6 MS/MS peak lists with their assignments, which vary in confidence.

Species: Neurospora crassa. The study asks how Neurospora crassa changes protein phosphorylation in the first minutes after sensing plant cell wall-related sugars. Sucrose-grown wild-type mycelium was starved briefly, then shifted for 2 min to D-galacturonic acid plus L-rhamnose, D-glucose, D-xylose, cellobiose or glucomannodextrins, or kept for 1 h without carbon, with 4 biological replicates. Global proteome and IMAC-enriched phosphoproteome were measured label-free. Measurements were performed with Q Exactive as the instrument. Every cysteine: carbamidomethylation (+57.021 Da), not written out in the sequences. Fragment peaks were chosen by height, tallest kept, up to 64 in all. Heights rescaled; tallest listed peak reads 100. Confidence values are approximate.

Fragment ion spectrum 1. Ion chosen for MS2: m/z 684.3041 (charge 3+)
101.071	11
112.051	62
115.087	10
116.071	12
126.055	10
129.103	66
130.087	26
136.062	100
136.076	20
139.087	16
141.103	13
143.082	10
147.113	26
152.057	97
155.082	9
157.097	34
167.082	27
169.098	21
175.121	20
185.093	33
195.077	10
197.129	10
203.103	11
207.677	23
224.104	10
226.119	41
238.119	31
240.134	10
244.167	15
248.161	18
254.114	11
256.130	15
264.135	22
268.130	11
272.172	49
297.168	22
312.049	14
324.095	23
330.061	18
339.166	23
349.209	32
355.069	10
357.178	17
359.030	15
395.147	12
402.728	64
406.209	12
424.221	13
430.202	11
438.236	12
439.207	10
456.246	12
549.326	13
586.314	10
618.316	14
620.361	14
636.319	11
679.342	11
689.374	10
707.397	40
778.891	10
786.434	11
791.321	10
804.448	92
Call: GVS[Phospho]PTPSATS[Phospho]TTPSATVTTK
Probability correct: 40%
Alternative assignments: GVS[Phospho]PTPSAT[Phospho]STTPSATVTTK [20%]; GVS[Phospho]PTPSATSTT[Phospho]PSATVTTK [15%]; GVS[Phospho]PTPSATST[Phospho]TPSATVTTK [10%]
The fragments leave the site open.
What each peak is for the leading candidate:
mz,ion
147.113,y1
248.161,y2
349.209,y3
549.326,y5
620.361,y6
707.397,y7
804.448,y8
402.728,y8++
157.097,b2
324.095,b3
130.087,y1-NH3
116.071,y2-NH3++
786.434,y8-H2O
139.087,b2-H2O
226.119,b3-H3PO4
424.221,b5-H3PO4
679.342,b8-H3PO4
129.103,a2
238.119,internal PSA-H2O
256.130,internal PSA
357.178,internal TPSA
456.246,internal PSATV

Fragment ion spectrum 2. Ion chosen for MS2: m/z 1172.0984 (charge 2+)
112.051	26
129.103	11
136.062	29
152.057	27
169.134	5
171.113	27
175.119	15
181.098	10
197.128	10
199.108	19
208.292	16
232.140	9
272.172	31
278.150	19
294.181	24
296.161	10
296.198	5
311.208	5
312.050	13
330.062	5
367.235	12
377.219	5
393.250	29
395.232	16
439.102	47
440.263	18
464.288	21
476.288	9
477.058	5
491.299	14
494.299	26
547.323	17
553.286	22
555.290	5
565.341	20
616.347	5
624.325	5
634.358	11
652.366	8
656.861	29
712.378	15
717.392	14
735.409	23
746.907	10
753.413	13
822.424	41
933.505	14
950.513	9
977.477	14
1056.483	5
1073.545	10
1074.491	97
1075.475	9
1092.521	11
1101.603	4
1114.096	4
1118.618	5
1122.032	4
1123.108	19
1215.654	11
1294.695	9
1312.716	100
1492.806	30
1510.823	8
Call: TPPVVASTPT[Phospho]PPPAKPTAPSHGR
Probability correct: 85%
Alternative assignments: TPPVVAST[Phospho]PTPPPAKPTAPSHGR [10%]
The fragments leave the site open.
Theoretical neutral mass: 2342.1784 Da; Explained intensity: 61%
What each peak is for the leading candidate:
mz,ion
175.119,y1
232.140,y2
553.286,y5
624.325,y6
822.424,y8
950.513,y9
1118.618,y11
1215.654,y12
1312.716,y13
656.861,y13++
199.108,b2
296.161,b3
395.232,b4
494.299,b5
565.341,b6
652.366,b7
753.413,b8
1101.603,y11-NH3
1294.695,y13-H2O
1492.806,y15-H3PO4
746.907,y15-H3PO4++
181.098,b2-H2O
278.150,b3-H2O
377.219,b4-H2O
476.288,b5-H2O
547.323,b6-H2O
634.358,b7-H2O
735.409,b8-H2O
933.505,b10-H3PO4
171.113,a2
367.235,a4
1123.108,precursor-H3PO4++
169.134,internal PV-CO
197.128,internal PV
294.181,internal PPV
296.198,internal PVV
393.250,internal PPVV
464.288,internal PPVVA
491.299,internal PPPAK

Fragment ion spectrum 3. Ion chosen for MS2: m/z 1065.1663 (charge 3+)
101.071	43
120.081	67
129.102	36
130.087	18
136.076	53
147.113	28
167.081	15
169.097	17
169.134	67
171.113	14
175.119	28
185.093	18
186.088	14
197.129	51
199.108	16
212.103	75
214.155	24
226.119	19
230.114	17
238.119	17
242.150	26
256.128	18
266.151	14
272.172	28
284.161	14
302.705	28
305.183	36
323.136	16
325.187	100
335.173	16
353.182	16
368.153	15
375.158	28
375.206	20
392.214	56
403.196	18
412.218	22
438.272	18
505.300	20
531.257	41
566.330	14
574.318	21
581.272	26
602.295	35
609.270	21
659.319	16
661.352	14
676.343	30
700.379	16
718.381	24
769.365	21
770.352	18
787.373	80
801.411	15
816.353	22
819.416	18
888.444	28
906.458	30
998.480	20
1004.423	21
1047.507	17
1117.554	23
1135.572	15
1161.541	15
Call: PTGFQAGQPNYFSPVQLQTQSTGSS[Phospho]LSGTK
Probability correct: 80%
Alternative assignments: PTGFQAGQPNYFSPVQLQTQSTGS[Phospho]SLSGTK [15%]
The fragments leave the site open.
What each peak is for the leading candidate:
mz,ion
147.113,y1
305.183,y3
392.214,y4
505.300,y5
816.353,y8
1004.423,y10
199.108,b2
256.128,b3
403.196,b4
531.257,b5
602.295,b6
659.319,b7
787.373,b8
998.480,b10
1161.541,b11
129.102,y1-H2O
130.087,y1-NH3
574.318,y6-H3PO4
661.352,y7-H3PO4
718.381,y8-H3PO4
819.416,y9-H3PO4
906.458,y10-H3PO4
1135.572,y12-H3PO4
238.119,b3-H2O
769.365,b8-H2O
770.352,b8-NH3
171.113,a2
375.206,a4
167.081,internal SP-H2O
169.134,internal PV-CO
185.093,internal SP
186.088,internal GQ
197.129,internal PV
212.103,internal PN
214.155,internal QL-CO
226.119,internal QP
230.114,internal QT
242.150,internal QL
266.151,internal SPV-H2O
284.161,internal SPV
325.187,internal PVQ
412.218,internal SPVQ
438.272,internal PVQL
566.330,internal PVQLQ
609.270,internal PNYFS
101.071,immonium Q
120.081,immonium F
136.076,immonium Y

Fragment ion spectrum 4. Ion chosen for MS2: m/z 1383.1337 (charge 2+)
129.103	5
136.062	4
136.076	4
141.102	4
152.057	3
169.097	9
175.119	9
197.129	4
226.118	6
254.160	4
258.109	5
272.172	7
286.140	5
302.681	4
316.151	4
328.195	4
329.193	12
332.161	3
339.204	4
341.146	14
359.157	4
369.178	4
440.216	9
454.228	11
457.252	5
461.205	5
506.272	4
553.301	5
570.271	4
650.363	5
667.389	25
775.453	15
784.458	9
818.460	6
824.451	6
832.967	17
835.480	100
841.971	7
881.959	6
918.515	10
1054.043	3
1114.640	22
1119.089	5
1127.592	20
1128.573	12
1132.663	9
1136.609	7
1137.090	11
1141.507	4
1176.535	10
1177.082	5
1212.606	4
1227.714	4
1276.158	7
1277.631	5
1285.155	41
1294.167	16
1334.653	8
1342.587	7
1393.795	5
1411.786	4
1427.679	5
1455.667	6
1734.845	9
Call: VTDFPTEDDRPS[Phospho]LPVT[Phospho]PAPIQGPR
Probability correct: 65%
Alternative assignments: VTDFPT[Phospho]EDDRPSLPVT[Phospho]PAPIQGPR [20%]; VT[Phospho]DFPTEDDRPSLPVT[Phospho]PAPIQGPR [10%]
The fragments leave the site open.
What each peak is for the leading candidate:
mz,ion
175.119,y1
272.172,y2
329.193,y3
457.252,y4
667.389,y6
835.480,y8
1212.606,y11
316.151,b3
254.160,y2-H2O
650.363,y6-NH3
818.460,y8-NH3
918.515,y9-H3PO4
1114.640,y11-H3PO4
1227.714,y12-H3PO4
881.959,y16-H3PO4++
1342.587,b12-H3PO4
1455.667,b13-H3PO4
141.102,internal PA-CO
169.097,internal PA
197.129,internal PV
339.204,internal PIQ
461.205,internal TDFP

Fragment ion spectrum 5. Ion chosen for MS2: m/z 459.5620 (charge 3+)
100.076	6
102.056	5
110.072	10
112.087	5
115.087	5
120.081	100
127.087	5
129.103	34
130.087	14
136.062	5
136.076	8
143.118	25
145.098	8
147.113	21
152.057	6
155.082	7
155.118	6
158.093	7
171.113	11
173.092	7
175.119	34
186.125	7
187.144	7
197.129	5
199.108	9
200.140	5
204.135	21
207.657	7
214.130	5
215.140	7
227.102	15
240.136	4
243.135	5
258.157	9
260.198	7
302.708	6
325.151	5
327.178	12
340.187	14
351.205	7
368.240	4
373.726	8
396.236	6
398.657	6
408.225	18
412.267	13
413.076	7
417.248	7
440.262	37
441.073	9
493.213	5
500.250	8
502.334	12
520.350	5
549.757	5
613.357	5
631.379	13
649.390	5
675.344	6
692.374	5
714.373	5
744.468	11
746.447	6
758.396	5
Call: RTS[Phospho]IFGNLGFGK
Probability correct: 90%
Alternative assignments: RT[Phospho]SIFGNLGFGK [10%]
The fragments leave the site open.
Theoretical neutral mass: 1375.6650 Da; Explained intensity: 43%
What each peak is for the leading candidate:
mz,ion
147.113,y1
204.135,y2
351.205,y3
408.225,y4
692.374,y7
258.157,b2
129.103,y1-H2O
130.087,y1-NH3
186.125,y2-H2O
675.344,y7-NH3
327.178,b3-H3PO4
440.262,b4-H3PO4
758.396,b7-H3PO4
112.087,immonium R-NH3
120.081,immonium F

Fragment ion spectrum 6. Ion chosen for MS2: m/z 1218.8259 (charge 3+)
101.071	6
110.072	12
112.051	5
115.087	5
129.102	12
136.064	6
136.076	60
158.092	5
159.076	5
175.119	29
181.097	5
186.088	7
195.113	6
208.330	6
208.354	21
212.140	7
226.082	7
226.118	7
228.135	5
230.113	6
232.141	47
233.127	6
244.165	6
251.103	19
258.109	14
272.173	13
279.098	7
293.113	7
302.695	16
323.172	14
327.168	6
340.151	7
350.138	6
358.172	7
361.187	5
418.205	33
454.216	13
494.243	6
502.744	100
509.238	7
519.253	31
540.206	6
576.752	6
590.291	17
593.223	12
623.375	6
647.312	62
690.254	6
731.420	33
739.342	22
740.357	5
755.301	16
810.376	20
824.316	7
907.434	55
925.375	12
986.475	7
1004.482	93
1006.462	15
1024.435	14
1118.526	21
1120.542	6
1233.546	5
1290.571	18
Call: unassigned